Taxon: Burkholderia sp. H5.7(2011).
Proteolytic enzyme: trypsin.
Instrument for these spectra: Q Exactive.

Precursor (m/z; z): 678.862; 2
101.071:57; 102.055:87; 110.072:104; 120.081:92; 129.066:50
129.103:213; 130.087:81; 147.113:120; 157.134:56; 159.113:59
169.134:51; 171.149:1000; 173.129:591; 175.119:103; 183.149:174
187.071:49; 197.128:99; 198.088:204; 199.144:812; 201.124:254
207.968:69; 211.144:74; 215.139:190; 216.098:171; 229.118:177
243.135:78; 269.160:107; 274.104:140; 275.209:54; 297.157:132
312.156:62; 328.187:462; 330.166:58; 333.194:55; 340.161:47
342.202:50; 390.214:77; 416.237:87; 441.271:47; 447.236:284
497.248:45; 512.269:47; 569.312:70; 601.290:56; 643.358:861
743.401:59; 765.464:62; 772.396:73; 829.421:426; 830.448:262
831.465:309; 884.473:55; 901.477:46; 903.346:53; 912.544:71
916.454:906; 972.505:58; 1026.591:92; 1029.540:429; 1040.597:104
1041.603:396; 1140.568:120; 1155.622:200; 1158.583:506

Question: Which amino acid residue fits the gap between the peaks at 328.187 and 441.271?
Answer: The interval measures 113.084 and matches leucine or isoleucine (L/I), residue mass 113.084.

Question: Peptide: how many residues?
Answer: Residue count: 13.

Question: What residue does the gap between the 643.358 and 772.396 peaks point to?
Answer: The separation is 129.038, consistent with glutamate (E) at residue mass 129.043.

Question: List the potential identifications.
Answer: VVELSGEPVGGWK - 99%

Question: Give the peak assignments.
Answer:
| m/z | ion |
|---|---|
| 102.055 | immonium E |
| 129.103 | y1-H2O |
| 130.087 | y1-NH3 |
| 147.113 | y1 |
| 169.134 | internal PV-CO |
| 171.149 | a2 |
| 173.129 | internal LS-CO |
| 187.071 | internal GE |
| 197.128 | internal PV |
| 199.144 | b2 |
| 201.124 | internal LS |
| 215.139 | internal EL-CO |
| 229.118 | internal VE |
| 243.135 | internal EL |
| 274.104 | internal SGE |
| 312.156 | internal ELS-H2O |
| 328.187 | b3 |
| 330.166 | internal ELS |
| 333.194 | y2 |
| 342.202 | internal VEL |
| 390.214 | y3 |
| 441.271 | b4 |
| 447.236 | y4 |
| 497.248 | internal PVGGW |
| 643.358 | y6 |
| 772.396 | y7 |
| 829.421 | y8 |
| 916.454 | y9 |
| 1029.540 | y10 |
| 1140.568 | y11-H2O |
| 1158.583 | y11 |

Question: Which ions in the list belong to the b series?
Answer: b2, b3 and b4.

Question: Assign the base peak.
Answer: Ion a2 is the peak at m/z 171.149: the first 2 residues (VV), charge 1+, minus CO.

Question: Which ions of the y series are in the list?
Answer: y1, y2, y3, y4, y6, y7, y8, y9, y10 and y11.